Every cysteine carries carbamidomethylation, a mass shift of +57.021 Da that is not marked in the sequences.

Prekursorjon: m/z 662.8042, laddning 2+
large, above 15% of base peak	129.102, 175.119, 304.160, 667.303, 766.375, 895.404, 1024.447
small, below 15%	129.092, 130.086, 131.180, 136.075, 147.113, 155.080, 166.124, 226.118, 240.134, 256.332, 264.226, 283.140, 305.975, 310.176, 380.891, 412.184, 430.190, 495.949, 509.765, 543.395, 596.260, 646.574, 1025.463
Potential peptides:
1) GDKEEVAYEER, probability 0.99
Mods: none | Molecular formula: C55H85N15O23 | Calculated monoisotopic mass: 1323.5943 Da | Precursor error: -0.3 ppm | Intensity explained: 53% | Bonds covered: 7 of 10 | Species: Homo sapiens | Order not fixed by the main ion series: G1-K3, Y8-E9
Fragment ions: 136.075 imm. Y, 175.119 y1+, 283.140 b3-H2O+, 304.160 y2+, 412.184 b4-H2O+, 430.190 b4+, 596.260 y4+, 667.303 y5+, 766.375 y6+, 895.404 y7+, 1024.447 y8+

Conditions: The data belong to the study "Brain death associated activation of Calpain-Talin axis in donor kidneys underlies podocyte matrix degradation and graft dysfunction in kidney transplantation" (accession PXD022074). Sample: Homo sapiens. Sample conditions: run type: fraction series; material: kidney cortex biopsy, pooled; fraction: gel slice 20. Digestion enzyme: trypsin. Instrument used: Q Exactive HF.